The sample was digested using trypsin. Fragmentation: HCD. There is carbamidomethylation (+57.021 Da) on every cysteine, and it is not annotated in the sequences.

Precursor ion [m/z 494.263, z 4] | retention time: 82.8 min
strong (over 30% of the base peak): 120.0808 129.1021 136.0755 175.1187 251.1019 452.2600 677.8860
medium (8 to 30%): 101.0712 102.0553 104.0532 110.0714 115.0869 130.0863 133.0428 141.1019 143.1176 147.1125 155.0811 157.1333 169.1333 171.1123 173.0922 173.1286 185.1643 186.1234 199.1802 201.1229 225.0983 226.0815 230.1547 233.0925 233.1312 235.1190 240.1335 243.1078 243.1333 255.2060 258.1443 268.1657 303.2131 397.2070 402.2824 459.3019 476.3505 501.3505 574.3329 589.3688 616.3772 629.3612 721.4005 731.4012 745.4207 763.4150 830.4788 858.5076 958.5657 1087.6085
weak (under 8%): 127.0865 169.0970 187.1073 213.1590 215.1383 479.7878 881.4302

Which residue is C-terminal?
Arginine, written R.

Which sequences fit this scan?
DYQNVPGIEKVDDVVKR
Confidence in the match: firm

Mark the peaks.
y(1) = 175.1187; y(2) = 303.2131; y(3) = 402.2824; y(4) = 501.3505; y(5) = 616.3772; y(6) = 731.4012; y(7) = 830.4788; y(8) = 958.5657; y(8)²⁺ = 479.7878; y(9) = 1087.6085; y(11)²⁺ = 629.3612; y(12)²⁺ = 677.8860; y(12)³⁺ = 452.2600; a(2) = 251.1019; internal PGI = 268.1657; internal PGIE = 397.2070; Q immonium = 101.0712; E immonium = 102.0553; Y immonium = 136.0755

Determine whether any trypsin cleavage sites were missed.
2; cleavage was missed after K10 and K16.

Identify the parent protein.
Small ribosomal subunit protein uS15m (MRPS15, P82914), residues 75 to 91.